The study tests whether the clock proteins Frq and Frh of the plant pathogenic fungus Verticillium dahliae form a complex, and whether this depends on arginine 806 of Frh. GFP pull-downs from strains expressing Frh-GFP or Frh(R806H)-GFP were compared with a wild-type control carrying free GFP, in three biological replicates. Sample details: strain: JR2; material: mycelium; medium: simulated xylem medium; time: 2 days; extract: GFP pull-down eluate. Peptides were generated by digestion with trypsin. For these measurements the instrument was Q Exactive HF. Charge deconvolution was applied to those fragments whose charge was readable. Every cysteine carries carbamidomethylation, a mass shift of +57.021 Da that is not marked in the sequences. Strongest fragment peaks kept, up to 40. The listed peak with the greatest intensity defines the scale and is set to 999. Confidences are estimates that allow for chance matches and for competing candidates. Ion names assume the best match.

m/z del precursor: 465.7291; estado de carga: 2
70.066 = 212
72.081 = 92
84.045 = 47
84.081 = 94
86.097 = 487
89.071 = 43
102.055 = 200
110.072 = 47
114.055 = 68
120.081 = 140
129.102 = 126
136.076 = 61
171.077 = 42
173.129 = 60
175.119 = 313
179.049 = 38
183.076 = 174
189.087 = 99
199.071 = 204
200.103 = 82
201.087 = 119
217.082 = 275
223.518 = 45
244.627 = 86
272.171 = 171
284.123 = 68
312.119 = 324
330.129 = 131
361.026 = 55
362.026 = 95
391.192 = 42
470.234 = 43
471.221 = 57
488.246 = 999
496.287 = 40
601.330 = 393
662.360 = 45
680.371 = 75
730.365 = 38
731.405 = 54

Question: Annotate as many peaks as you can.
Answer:
| m/z | ion |
|---|---|
| 175.12 | y1 |
| 391.19 | y3 |
| 488.25 | y4 |
| 244.63 | y4^2 |
| 601.33 | y5 |
| 114.06 | b1 |
| 201.09 | b2 |
| 330.13 | b3 |
| 470.23 | y4-18 |
| 471.22 | y4-17 |
| 183.08 | b2-18 |
| 312.12 | b3-18 |
| 189.09 | int. SE-28 |
| 199.07 | int. SE-18 |
| 217.08 | int. SE |
| 70.07 | immonium P |
| 84.05 | immonium E-18 |
| 86.10 | immonium L/I |
| 102.06 | immonium E |

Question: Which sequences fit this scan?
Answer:
#1 (+42.01)-ASELPTDR	99%

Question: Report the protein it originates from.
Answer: Guanylate kinase (BJF96_g5847, A0A2J8EIE5), residues 2 to 9.

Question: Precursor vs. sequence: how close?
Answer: Since the calculated m/z is 465.7300, the error works out to -1.9 ppm.